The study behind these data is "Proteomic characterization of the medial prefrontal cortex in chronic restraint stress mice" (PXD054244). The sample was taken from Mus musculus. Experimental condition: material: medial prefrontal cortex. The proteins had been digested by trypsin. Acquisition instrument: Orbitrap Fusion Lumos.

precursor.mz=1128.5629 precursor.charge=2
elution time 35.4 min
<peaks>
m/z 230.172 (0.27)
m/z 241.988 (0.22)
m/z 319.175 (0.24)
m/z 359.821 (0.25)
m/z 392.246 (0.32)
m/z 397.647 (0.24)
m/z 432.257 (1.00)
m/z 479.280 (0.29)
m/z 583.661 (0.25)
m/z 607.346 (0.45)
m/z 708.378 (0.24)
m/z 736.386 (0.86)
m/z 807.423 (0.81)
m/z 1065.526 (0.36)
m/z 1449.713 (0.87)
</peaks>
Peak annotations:
- 319.18: y3
- 392.25: b1
- 432.26: y4
- 479.28: b2
- 607.35: b3
- 736.39: b4
- 807.42: b5
- 1065.53: y11
- 1449.71: y15
Top hit: [TMTpro]-SSQEAPSAEAGFATADLSGR
Estimated confidence: strong, 90%
Precursor error: +5.4 ppm; Organism: Mus musculus